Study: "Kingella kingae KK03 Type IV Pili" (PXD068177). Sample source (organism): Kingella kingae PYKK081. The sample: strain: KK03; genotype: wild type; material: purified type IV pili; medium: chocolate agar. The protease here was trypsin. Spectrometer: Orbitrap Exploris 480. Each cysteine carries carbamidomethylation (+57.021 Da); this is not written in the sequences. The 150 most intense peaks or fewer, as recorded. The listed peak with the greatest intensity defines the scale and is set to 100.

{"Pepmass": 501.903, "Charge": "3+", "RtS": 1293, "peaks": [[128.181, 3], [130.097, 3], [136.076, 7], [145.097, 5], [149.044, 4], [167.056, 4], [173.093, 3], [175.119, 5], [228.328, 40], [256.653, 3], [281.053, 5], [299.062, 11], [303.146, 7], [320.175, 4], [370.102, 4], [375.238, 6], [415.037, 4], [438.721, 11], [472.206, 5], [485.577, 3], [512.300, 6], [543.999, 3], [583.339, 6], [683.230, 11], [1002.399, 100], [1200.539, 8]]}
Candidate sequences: {"ATNQNDNYAHTVR": "90%"}
Mods: none; Formula: C61H94N22O23; Calculated mass: 1502.6862 Da; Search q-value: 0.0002; Protein: Heme-repressible hemoglobin-binding protein (hgpA, A0AAX2J340); Position in protein: 412-424; Measured neutral mass: 1502.687 Da; Order not shown by the fragments: A1-T2, N3-Y8, T11-V12
Ion assignments: y_1 175.119, y_3 375.238, y_4 512.300, y_4²⁺ 256.653, y_5 583.339, b_2 173.093, y_10-NH3 1200.539, a_2 145.097, Imm-Y 136.076